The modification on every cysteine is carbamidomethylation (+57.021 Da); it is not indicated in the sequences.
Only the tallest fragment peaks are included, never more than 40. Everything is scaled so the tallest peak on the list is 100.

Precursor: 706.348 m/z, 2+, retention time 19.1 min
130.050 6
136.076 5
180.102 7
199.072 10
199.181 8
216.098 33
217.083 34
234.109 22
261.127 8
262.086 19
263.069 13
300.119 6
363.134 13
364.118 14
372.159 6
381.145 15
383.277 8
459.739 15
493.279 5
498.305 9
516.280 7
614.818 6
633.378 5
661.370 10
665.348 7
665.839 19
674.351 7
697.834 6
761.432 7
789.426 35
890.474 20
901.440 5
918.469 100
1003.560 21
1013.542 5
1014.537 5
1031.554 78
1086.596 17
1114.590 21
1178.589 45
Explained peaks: y2 at 234.109; y3 at 381.145; b3 at 383.277; b4 at 498.305; b5 at 661.370; b6 at 789.426; b7 at 918.469; b7(2+) at 459.739; b8 at 1031.554; b8(2+) at 516.280; b9 at 1178.589; y2-H2O at 216.098; y2-NH3 at 217.083; y3-H2O at 363.134; y3-NH3 at 364.118; b7-NH3 at 901.440; b8-H2O at 1013.542; b8-NH3 at 1014.537; b9-CH4SO at 1114.590; a2 at 199.181; a5 at 633.378; a6 at 761.432; a7 at 890.474; a8 at 1003.560; precursor-CH4SO(2+) at 674.351; precursor-NH3(2+) at 697.834; LM[Oxidation] internal at 261.127; M[Oxidation]N internal at 262.086; immonium Y at 136.076
Shortlist:
1. LLRDYQELM[Oxidation]NT 0.99
PTMs: oxidation on M9; Chemical formula: C60H98N16O21S; Theoretical neutral mass: 1410.6813 Da; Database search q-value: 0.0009; Species: Homo sapiens; Observed mass: 1410.681 Da; Peptide ends: one end was not made by the enzyme; Order taken from the database: L1-R3, N10-T11

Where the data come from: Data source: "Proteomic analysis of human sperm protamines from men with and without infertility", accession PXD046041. Source organism: Homo sapiens. Experimental condition: material: sperm; extract: acid-extracted protamines, gel bands of protamine 1 and 2. enzyme=trypsin. Acquisition instrument: Orbitrap Fusion Lumos.